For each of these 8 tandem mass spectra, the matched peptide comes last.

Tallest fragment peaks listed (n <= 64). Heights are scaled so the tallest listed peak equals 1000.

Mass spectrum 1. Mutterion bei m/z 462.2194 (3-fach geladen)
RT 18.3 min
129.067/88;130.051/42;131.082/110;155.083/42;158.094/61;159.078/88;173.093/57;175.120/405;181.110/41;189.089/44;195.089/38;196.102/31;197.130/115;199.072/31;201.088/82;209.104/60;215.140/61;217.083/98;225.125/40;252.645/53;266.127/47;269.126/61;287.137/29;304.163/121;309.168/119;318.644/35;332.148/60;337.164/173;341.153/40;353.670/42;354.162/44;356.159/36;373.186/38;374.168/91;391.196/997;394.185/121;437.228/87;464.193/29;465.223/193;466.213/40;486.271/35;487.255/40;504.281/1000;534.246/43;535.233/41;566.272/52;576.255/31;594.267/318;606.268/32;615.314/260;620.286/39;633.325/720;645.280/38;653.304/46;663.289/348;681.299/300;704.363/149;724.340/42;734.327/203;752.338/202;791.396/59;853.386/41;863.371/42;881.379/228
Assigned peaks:
m/z 175.120: y1 +R
m/z 304.163: y2 +E
m/z 391.196: y3 +S
m/z 196.102: y3++
m/z 504.281: y4 +L
m/z 252.645: y4++
m/z 633.325: y5 +E
m/z 704.363: y6 +A
m/z 791.396: y7 +S
m/z 129.067: b2 +GA
m/z 337.164: b4 +AH
m/z 394.185: b5 +G
m/z 465.223: b6 +A
m/z 594.267: b7 +E
m/z 681.299: b8 +S
m/z 341.153: b8++
m/z 752.338: b9 +A
m/z 881.379: b10 +E
m/z 158.094: y1-NH3
m/z 287.137: y2-NH3
m/z 373.186: y3-H2O
m/z 374.168: y3-NH3
m/z 486.271: y4-H2O
m/z 487.255: y4-NH3
m/z 615.314: y5-H2O
m/z 620.286: y12-NH3++
m/z 576.255: b7-H2O
m/z 663.289: b8-H2O
m/z 332.148: b8-H2O++
m/z 734.327: b9-H2O
m/z 863.371: b10-H2O
m/z 309.168: a4
m/z 437.228: a6
m/z 566.272: a7
m/z 653.304: a8
m/z 724.340: a9
m/z 853.386: a10
m/z 131.082: internal-SA-CO
m/z 159.078: internal-SA
m/z 173.093: internal-AE-CO
m/z 181.110: internal-AH-CO
m/z 189.089: internal-ES-CO
m/z 195.089: internal-HG
m/z 199.072: internal-ES-H2O
m/z 201.088: internal-AE
m/z 209.104: internal-AH
m/z 217.083: internal-ES
m/z 266.127: internal-AHG
Shortlist:
1) GAAHGAESAELSER - 0.99

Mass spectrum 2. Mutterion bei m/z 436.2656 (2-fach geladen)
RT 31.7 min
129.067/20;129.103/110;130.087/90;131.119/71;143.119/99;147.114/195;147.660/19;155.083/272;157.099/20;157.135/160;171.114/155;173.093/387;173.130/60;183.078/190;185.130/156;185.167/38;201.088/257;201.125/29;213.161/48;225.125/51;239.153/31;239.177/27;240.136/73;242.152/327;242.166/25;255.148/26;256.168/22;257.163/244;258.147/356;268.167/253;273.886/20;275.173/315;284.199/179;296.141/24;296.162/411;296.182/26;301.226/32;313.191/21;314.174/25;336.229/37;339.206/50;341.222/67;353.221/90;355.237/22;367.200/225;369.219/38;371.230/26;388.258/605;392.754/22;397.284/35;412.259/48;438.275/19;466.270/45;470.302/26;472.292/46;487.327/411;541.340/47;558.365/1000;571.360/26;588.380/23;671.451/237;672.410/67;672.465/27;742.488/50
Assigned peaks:
m/z 147.114: y1 +K
m/z 275.173: y2 +Q
m/z 388.258: y3 +L
m/z 487.327: y4 +V
m/z 558.365: y5 +A
m/z 671.451: y6 +I
m/z 336.229: y6++
m/z 742.488: y7 +A
m/z 201.088: b2 +EA
m/z 314.174: b3 +I
m/z 129.103: y1-H2O
m/z 130.087: y1-NH3
m/z 257.163: y2-H2O
m/z 258.147: y2-NH3
m/z 371.230: y3-NH3
m/z 470.302: y4-NH3
m/z 541.340: y5-NH3
m/z 183.078: b2-H2O
m/z 296.162: b3-H2O
m/z 367.200: b4-H2O
m/z 466.270: b5-H2O
m/z 173.093: a2
m/z 143.119: internal-AV-CO
m/z 157.135: internal-AI-CO
m/z 171.114: internal-AV
m/z 185.130: internal-AI
m/z 185.167: internal-VL-CO
m/z 213.161: internal-VL
m/z 242.152: internal-LQ
m/z 256.168: internal-AIA
m/z 284.199: internal-IAV
m/z 341.222: internal-VLQ
m/z 355.237: internal-AIAV
m/z 397.284: internal-IAVL
m/z 412.259: internal-AVLQ
Shortlist:
1) EAIAVLQK - 0.99

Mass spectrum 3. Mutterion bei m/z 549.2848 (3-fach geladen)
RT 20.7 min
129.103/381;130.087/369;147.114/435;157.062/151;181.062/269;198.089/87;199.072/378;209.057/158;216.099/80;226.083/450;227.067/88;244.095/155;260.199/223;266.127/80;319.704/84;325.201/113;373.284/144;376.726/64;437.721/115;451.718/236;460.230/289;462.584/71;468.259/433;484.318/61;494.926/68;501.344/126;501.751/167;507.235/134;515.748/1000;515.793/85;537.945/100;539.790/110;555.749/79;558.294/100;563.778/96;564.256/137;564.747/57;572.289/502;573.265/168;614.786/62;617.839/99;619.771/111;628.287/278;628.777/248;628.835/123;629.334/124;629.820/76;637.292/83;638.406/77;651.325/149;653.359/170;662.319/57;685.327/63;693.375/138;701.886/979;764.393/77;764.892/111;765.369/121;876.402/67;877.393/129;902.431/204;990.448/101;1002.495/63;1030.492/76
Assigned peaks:
m/z 147.114: y1 +K
m/z 260.199: y2 +L
m/z 373.284: y3 +I
m/z 501.344: y4 +Q
m/z 638.406: y5 +H
m/z 319.704: y5++
m/z 376.726: y6++ +N
m/z 539.790: y9++ +PND
m/z 617.839: y10++ +R
m/z 653.359: y11++ +A
m/z 701.886: y12++ +P
m/z 468.259: y12+++
m/z 244.095: b2 +EN
m/z 573.265: b10++
m/z 637.292: b11++ +Q
m/z 129.103: y1-H2O
m/z 130.087: y1-NH3
m/z 484.318: y4-NH3
m/z 693.375: y12-NH3++
m/z 226.083: b2-H2O
m/z 227.067: b2-NH3
m/z 876.402: b8-H2O
m/z 877.393: b8-NH3
m/z 990.448: b9-H2O
m/z 564.256: b10-H2O++
m/z 564.747: b10-NH3++
m/z 628.287: b11-H2O++
m/z 628.777: b11-NH3++
m/z 685.327: b12-NH3++
m/z 216.099: a2
m/z 266.127: internal-HQ
m/z 325.201: internal-PAR
m/z 651.325: internal-PARPND
Shortlist:
1) ENPARPNDNHQILK - 0.99

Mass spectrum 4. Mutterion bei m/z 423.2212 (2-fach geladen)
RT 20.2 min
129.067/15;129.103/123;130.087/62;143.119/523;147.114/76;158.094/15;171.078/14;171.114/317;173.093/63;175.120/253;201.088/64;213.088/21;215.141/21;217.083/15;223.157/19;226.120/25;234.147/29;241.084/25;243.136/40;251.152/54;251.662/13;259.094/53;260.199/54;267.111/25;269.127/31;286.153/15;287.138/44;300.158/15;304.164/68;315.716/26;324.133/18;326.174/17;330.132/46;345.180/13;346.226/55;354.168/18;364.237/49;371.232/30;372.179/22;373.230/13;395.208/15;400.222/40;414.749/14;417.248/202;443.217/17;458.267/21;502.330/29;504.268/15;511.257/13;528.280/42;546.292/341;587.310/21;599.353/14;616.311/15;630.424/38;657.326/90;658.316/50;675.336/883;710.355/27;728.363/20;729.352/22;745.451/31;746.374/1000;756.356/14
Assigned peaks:
m/z 175.120: y1 +R
m/z 304.164: y2 +E
m/z 417.248: y3 +L
m/z 546.292: y4 +E
m/z 675.336: y5 +E
m/z 746.374: y6 +A
m/z 171.114: b2 +VA
m/z 300.158: b3 +E
m/z 158.094: y1-NH3
m/z 286.153: y2-H2O
m/z 287.138: y2-NH3
m/z 400.222: y3-NH3
m/z 528.280: y4-H2O
m/z 657.326: y5-H2O
m/z 728.363: y6-H2O
m/z 729.352: y6-NH3
m/z 143.119: a2
m/z 173.093: internal-AE-CO
m/z 201.088: internal-AE
m/z 215.141: internal-EL-CO
m/z 241.084: internal-EE-H2O
m/z 243.136: internal-EL
m/z 259.094: internal-EE
m/z 330.132: internal-AEE
m/z 354.168: internal-EEL-H2O
m/z 372.179: internal-EEL
m/z 443.217: internal-AEEL
Shortlist:
1) VAEELER - 0.99

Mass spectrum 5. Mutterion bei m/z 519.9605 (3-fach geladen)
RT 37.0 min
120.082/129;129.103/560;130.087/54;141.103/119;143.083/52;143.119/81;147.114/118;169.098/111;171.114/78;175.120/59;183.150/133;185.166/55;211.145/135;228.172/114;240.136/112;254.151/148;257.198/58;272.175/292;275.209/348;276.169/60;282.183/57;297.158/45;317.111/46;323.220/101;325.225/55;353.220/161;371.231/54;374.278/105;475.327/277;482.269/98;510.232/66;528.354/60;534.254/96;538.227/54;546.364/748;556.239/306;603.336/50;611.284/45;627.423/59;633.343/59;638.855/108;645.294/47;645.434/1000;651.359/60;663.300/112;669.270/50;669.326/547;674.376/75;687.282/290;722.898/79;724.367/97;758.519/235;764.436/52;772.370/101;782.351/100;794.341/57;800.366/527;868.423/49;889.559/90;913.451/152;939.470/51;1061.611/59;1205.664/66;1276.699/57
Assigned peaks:
m/z 147.114: y1 +K
m/z 275.209: y2 +K
m/z 374.278: y3 +V
m/z 475.327: y4 +T
m/z 546.364: y5 +A
m/z 645.434: y6 +V
m/z 323.220: y6++
m/z 758.519: y7 +I
m/z 889.559: y8 +M
m/z 1061.611: y10 +GD
m/z 1205.664: y12 +GS
m/z 603.336: y12++
m/z 1276.699: y13 +A
m/z 638.855: y13++
m/z 674.376: y14++ +A
m/z 722.898: y15++ +P
m/z 482.269: y15+++
m/z 211.145: b2 +LP
m/z 282.183: b3 +A
m/z 353.220: b4 +A
m/z 669.326: b8
m/z 800.366: b9 +M
m/z 913.451: b10 +I
m/z 129.103: y1-H2O
m/z 130.087: y1-NH3
m/z 257.198: y2-H2O
m/z 528.354: y5-H2O
m/z 627.423: y6-H2O
m/z 782.351: b9-H2O
m/z 183.150: a2
m/z 325.225: a4
m/z 772.370: a9
m/z 141.103: internal-PA-CO
m/z 143.083: internal-AA
m/z 143.119: internal-VA-CO
m/z 169.098: internal-PA
m/z 171.114: internal-VA
m/z 228.172: internal-VK
m/z 240.136: internal-PAA
m/z 297.158: internal-PAAG
m/z 317.111: internal-GSGD
m/z 371.231: internal-VATV
Shortlist:
1) LPAAGSGDMIVATVKK - 0.99

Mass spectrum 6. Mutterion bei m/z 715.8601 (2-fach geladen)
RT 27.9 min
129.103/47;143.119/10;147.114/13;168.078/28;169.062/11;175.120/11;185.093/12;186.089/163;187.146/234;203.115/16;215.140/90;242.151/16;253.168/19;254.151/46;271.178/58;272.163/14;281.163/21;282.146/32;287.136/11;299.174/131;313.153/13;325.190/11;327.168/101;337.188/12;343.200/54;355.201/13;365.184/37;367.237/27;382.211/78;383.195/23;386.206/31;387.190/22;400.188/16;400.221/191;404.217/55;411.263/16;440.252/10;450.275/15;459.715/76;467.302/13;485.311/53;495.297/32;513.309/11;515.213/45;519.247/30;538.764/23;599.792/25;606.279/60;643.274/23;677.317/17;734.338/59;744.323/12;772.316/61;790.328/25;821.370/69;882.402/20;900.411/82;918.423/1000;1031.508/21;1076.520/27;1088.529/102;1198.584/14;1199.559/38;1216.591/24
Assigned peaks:
m/z 147.114: y1 +K
m/z 404.217: y3 +QE
m/z 519.247: y4 +D
m/z 606.279: y5 +S
m/z 677.317: y6 +A
m/z 734.338: y7 +G
m/z 821.370: y8 +S
m/z 918.423: y9 +P
m/z 459.715: y9++
m/z 1031.508: y10 +I
m/z 1088.529: y11 +G
m/z 1216.591: y12 +Q
m/z 215.140: b2 +TI
m/z 343.200: b3 +Q
m/z 400.221: b4 +G
m/z 513.309: b5 +I
m/z 129.103: y1-H2O
m/z 386.206: y3-H2O
m/z 387.190: y3-NH3
m/z 900.411: y9-H2O
m/z 1198.584: y12-H2O
m/z 1199.559: y12-NH3
m/z 599.792: y12-H2O++
m/z 325.190: b3-H2O
m/z 382.211: b4-H2O
m/z 383.195: b4-NH3
m/z 495.297: b5-H2O
m/z 187.146: a2
m/z 485.311: a5
m/z 185.093: internal-PS
m/z 186.089: internal-QG
m/z 242.151: internal-IQ
m/z 299.174: internal-IQG
m/z 313.153: internal-PSGA
m/z 355.201: internal-GIPS
m/z 400.188: internal-PSGAS
m/z 515.213: internal-PSGASD
Shortlist:
1) TIQGIPSGASDQEK - 0.99

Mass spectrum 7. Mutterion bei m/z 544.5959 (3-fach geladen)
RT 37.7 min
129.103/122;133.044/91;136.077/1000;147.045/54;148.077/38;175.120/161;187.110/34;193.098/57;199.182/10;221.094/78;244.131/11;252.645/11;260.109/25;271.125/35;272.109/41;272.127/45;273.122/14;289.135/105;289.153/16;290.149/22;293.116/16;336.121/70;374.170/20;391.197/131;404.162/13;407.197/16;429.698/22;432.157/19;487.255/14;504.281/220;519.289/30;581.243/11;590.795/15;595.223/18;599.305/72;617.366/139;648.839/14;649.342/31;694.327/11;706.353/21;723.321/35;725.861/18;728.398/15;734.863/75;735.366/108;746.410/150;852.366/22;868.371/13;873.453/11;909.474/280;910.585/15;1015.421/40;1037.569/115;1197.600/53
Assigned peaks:
m/z 175.120: y1 +R
m/z 290.149: y2 +D
m/z 391.197: y3 +T
m/z 504.281: y4 +L
m/z 252.645: y4++
m/z 617.366: y5 +I
m/z 746.410: y6 +E
m/z 909.474: y7 +Y
m/z 1037.569: y8 +K
m/z 519.289: y8++
m/z 1197.600: y9 +C[Carbamidomethyl]
m/z 599.305: y9++
m/z 648.839: y10++ +V
m/z 706.353: y11++ +D
m/z 734.863: y12++ +G
m/z 221.094: b2 +YG
m/z 336.121: b3 +D
m/z 595.223: b5 +VC[Carbamidomethyl]
m/z 723.321: b6 +K
m/z 1015.421: b8 +YE
m/z 273.122: y2-NH3
m/z 374.170: y3-NH3
m/z 487.255: y4-NH3
m/z 244.131: y4-NH3++
m/z 728.398: y6-H2O
m/z 590.795: y9-NH3++
m/z 725.861: y12-H2O++
m/z 868.371: b7-H2O
m/z 193.098: a2
m/z 260.109: internal-VC[Carbamidomethyl]
m/z 272.127: internal-GDV
m/z 289.135: internal-C[Carbamidomethyl]K
m/z 293.116: internal-YE
m/z 432.157: internal-GDVC[Carbamidomethyl]
m/z 581.243: internal-C[Carbamidomethyl]KYE
m/z 133.044: immonium C(cam)
m/z 136.077: immonium Y
m/z 735.366: y12++ isotope
Shortlist:
1) YGDVC[Carbamidomethyl]KYEILTDR - 0.99

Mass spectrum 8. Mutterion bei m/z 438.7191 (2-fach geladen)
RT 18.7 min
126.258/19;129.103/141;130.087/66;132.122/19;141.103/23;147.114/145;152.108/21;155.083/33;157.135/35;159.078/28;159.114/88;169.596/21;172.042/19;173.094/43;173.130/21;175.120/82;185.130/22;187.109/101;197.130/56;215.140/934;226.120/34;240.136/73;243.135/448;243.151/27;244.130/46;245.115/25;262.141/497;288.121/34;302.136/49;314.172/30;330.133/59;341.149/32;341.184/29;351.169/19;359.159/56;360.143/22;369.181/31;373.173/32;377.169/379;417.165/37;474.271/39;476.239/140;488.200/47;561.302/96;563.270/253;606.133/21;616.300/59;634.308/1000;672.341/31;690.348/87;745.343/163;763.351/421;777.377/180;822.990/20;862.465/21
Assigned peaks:
m/z 147.114: y1 +K
m/z 262.141: y2 +D
m/z 377.169: y3 +D
m/z 476.239: y4 +V
m/z 563.270: y5 +S
m/z 634.308: y6 +A
m/z 763.351: y7 +E
m/z 243.135: b2 +LE
m/z 314.172: b3 +A
m/z 129.103: y1-H2O
m/z 130.087: y1-NH3
m/z 244.130: y2-H2O
m/z 245.115: y2-NH3
m/z 359.159: y3-H2O
m/z 360.143: y3-NH3
m/z 616.300: y6-H2O
m/z 745.343: y7-H2O
m/z 373.173: y7-H2O++
m/z 215.140: a2
m/z 159.078: internal-AS
m/z 159.114: internal-SV-CO
m/z 187.109: internal-SV
m/z 288.121: internal-EAS
m/z 302.136: internal-SVD
m/z 330.133: internal-VDD
m/z 417.165: internal-SVDD
Shortlist:
1) LEASVDDK - 0.99

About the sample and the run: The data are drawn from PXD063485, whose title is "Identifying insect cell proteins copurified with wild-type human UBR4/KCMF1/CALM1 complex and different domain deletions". Organism: Trichoplusia ni. Conditions of this sample: strain: High Five cells; material: purified recombinant human UBR4/KCMF1/CALM1 complex with copurified insect proteins; extract: HisTrap affinity and size-exclusion purification. Enzyme: trypsin. Fragment spectra were generated by HCD and measured on Orbitrap Exploris 480.